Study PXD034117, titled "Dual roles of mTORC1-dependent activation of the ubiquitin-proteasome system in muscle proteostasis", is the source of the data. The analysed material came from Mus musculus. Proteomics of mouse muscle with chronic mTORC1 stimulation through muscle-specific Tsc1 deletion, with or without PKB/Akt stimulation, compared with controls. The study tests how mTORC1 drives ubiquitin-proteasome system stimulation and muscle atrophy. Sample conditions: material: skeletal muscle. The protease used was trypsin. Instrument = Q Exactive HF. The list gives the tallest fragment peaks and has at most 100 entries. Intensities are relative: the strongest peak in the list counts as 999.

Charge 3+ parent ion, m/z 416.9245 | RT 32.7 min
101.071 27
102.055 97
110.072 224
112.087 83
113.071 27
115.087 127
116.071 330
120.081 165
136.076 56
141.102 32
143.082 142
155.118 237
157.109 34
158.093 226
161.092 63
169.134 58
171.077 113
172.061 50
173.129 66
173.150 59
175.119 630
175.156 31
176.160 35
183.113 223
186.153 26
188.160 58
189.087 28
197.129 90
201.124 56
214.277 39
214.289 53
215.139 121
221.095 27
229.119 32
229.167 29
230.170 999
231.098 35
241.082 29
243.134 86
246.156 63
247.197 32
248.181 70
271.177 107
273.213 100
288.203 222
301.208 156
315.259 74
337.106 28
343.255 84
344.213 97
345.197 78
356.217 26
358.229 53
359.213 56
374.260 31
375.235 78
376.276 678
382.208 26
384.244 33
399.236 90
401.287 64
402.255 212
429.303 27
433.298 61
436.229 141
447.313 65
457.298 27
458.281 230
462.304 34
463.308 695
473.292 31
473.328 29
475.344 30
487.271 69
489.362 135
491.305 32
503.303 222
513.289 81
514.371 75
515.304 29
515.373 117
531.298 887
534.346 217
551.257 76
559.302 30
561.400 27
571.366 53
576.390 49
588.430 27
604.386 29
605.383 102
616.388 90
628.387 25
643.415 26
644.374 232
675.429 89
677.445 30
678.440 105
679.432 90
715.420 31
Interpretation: [TMT6plex]-ATEIAASK[TMT6plex]
How sure: firm, 99%
Modifications: a TMT 6/10/11-plex tag on the N-terminus and a TMT 6/10/11-plex tag on K8 | Chemical formula: C49[13C]8H99N11[15N]2O17 | Precursor mass error: +2.1 ppm | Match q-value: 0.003 | Taxon: Mus musculus | Residues the ladder does not order: none
Interpreted peaks: 230.17 is whole tag, 531.30 is b(3), 463.31 is y(2), 376.28 is y(1), 503.30 is a(3), 534.35 is y(3), 402.26 is b(2), 301.21 is b(1), 605.38 is y(4), 273.21 is a(1), 102.06 is immonium E, 513.29 is b(3)-18, 384.24 is b(2)-18, 715.42 is b(5), 374.26 is a(2)